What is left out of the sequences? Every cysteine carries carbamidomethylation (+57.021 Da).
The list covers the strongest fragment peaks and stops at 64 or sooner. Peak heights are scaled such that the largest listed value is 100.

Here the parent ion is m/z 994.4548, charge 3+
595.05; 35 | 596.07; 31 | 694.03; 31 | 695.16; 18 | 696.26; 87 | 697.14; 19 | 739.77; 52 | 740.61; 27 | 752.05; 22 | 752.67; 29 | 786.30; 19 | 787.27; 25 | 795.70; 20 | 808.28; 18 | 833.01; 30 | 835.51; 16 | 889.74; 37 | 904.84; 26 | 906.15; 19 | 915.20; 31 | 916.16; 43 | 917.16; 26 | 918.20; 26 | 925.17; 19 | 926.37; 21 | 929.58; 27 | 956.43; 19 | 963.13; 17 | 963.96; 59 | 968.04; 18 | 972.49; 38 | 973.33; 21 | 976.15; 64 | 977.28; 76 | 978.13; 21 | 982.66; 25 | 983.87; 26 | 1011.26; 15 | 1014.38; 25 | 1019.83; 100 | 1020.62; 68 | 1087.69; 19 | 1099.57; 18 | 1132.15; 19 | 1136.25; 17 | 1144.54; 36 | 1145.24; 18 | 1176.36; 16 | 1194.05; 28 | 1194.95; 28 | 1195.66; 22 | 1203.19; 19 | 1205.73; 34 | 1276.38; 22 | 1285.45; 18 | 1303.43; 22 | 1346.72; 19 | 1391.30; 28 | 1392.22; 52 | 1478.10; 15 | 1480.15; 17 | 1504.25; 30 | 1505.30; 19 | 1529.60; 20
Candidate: LTEGPWTDTMANWSPDGEWIVFASDR
Posterior probability: 90%
Mods: none | Calculated monoisotopic mass: 2980.3338 Da | Precursor mass error: +2.9 ppm | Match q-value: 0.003 | Neutral mass: 2980.343 Da | Stretches of unproven order: L1-M10, P15-W19, F22-S24, D25-R26
Assignments: 595.05: y5+, 694.03: y6+, 695.16: y6+ isotope, 696.26: y12++, 739.77: y13++, 752.05: b13++, 795.70: b14++, 833.01: y14++, 889.74: y15++, 925.17: y16++, 1087.69: b19++, 1132.15: b10+, 1144.54: b20++, 1194.05: b21++, 1203.19: b11+, 1276.38: y11-H2O+, 1346.72: b24++, 1391.30: y12+

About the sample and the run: Proteolysis: trypsin. Fragmentation type: CID. Fragments were measured at unit resolution, so match them within 0.5 m/z.